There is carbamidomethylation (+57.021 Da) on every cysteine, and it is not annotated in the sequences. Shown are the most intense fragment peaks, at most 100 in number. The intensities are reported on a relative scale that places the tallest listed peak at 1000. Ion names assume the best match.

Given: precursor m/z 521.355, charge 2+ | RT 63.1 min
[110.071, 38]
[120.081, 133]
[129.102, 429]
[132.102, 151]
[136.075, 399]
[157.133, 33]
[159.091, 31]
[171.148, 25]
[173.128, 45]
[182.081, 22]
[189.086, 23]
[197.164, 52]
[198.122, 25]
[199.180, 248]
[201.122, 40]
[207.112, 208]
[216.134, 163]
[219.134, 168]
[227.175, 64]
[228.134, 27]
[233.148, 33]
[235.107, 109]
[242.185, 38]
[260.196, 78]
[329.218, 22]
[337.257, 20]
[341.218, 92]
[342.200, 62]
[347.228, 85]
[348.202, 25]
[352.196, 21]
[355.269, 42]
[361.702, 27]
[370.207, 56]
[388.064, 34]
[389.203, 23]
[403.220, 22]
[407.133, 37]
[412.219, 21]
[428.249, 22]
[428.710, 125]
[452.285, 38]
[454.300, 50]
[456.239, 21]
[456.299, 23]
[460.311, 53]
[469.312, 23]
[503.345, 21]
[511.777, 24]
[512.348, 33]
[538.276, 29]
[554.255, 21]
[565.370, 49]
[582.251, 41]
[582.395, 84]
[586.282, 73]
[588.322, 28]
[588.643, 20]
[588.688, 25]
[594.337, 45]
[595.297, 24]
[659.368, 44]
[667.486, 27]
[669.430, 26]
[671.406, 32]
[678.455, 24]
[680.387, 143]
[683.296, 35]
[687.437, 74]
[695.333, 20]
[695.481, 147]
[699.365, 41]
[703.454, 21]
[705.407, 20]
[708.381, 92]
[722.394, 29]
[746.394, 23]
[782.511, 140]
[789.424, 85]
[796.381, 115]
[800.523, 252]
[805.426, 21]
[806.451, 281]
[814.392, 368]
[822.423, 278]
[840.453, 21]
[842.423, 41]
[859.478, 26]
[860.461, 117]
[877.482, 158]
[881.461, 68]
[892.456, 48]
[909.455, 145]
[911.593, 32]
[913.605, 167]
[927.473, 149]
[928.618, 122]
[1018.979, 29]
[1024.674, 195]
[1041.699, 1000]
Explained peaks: y1 132.10, b2 242.19, y2 260.20, y3-H2O 329.22, b3-H2O 337.26, y3 347.23, b3 355.27, b4-NH3 452.29, y4 460.31, b4 469.31, parent-H2O^2 512.35, b5-NH3 565.37, b5 582.40, a6 667.49, y6-H2O 669.43, b6-NH3 678.46, y6 687.44, b6 695.48, b7 782.51, y7 800.52, y8 913.61, parent 1041.70
Top candidate: KLLNLISKL
Reliability: 0.99
Modified residues: none; Explained intensity: 30%; Cleavages seen: 8 of 8; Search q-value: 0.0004; From protein: Phorbol-12-myristate-13-acetate-induced protein 1 (PMAIP1, Q13794); Protein positions: 41-49; Observed mass: 1040.695 Da; Residues whose order the peaks leave open: none
Another precursor seems to contribute: ILDISEHTL [z=2] - b2 227.18, y2 233.15, b3 342.20, y3 370.21, y5 586.28, y6 699.37, y7 814.39, y8 927.47

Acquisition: The sample: organism: Homo sapiens infected with Mycobacterium bovis BCG; strain: THP-1; material: macrophage-like cells (PMA-differentiated); treatment: infection with BCG-GFP; extract: HLA class I-bound peptides (W6/32 immunoprecipitation); fraction: pooled odd HPLC fractions. No enzymatic digestion preceded the measurement of these peptides. Instrument: Orbitrap Fusion Lumos.